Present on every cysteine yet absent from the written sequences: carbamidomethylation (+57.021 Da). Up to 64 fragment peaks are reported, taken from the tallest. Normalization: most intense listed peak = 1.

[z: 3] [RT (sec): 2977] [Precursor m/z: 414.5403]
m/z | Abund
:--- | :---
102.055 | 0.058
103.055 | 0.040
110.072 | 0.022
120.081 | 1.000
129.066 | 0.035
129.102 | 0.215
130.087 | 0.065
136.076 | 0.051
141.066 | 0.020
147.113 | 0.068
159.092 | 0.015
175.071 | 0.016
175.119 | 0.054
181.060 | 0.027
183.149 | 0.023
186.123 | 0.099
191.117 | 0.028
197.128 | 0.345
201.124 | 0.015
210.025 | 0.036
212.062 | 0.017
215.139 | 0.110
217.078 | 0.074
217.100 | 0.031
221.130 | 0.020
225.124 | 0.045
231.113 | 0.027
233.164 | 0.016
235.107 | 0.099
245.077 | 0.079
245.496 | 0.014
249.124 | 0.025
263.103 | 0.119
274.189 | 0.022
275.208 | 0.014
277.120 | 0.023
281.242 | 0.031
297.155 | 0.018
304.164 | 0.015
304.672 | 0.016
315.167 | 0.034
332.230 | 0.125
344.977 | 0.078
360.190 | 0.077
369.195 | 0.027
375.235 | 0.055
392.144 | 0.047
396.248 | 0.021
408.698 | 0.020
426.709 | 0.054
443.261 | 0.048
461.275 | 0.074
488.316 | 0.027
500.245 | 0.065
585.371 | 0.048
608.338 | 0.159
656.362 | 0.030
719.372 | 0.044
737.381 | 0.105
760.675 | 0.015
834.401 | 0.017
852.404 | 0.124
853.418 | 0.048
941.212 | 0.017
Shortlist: {"ELFDEFEGKK": "99%"}
Modifications: none | Chemical formula: C57H84N12O19 | Calculated monoisotopic mass: 1240.5976 Da | Bonds covered: 8 of 9 | Measured neutral mass: 1240.599 Da | Stretches of unproven order: E1-L2
Matched peaks:
147.113,y1+
275.208,y2+
332.230,y3+
461.275,y4+
608.338,y5+
304.672,y5++
737.381,y6+
369.195,y6++
852.404,y7+
426.709,y7++
500.245,y8++
129.102,y1-H2O+
130.087,y1-NH3+
443.261,y4-H2O+
719.372,y6-H2O+
360.190,y6-H2O++
834.401,y7-H2O+
225.124,b2-H2O+
102.055,a1+
215.139,a2+
186.123,GK internal
235.107,FD-CO internal
245.077,DE internal
249.124,EF-CO internal
263.103,FD internal
277.120,EF internal
297.155,EGK-H2O internal
315.167,EGK internal
392.144,FDE internal
120.081,Imm-F

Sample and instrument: Protease used: trypsin.